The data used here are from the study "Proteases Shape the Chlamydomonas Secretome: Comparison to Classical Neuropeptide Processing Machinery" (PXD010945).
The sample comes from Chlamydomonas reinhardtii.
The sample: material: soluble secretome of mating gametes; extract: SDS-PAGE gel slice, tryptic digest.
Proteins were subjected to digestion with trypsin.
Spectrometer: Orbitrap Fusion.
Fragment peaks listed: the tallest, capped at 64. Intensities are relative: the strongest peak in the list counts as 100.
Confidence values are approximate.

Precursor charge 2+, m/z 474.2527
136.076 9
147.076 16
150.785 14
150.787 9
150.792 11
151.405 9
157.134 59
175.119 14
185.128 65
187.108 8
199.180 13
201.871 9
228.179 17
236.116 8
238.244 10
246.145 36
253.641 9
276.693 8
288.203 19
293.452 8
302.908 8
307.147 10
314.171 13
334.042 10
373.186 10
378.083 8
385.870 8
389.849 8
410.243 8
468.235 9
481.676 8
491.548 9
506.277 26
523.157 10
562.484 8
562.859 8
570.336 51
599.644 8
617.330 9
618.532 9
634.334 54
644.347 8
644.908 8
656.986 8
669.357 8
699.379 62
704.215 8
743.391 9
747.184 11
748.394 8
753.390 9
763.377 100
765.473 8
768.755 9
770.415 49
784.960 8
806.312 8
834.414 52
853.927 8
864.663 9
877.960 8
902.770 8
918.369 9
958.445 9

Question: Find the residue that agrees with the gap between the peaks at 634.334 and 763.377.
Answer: The two peaks differ by 129.043; this matches glutamate (E), residue mass 129.043.

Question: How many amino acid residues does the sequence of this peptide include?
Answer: Number of residues: 9.

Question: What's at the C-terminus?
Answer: Arginine [R].

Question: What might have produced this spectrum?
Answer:
  IAEGAAM[Oxidation]IR (confidence 0.99)

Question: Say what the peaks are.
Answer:
  175.119 y1
  288.203 y2
  506.277 y4
  253.641 y4++
  634.334 y6
  763.377 y7
  834.414 y8
  185.128 b2
  314.171 b3
  570.336 y6-CH4SO
  699.379 y7-CH4SO
  373.186 y7-H2O++
  770.415 y8-CH4SO
  157.134 a2

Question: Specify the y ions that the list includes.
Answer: y1, y2, y4, y6, y7 and y8.

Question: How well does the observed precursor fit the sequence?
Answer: The deviation from the calculated m/z of 474.2526 is +0.3 ppm.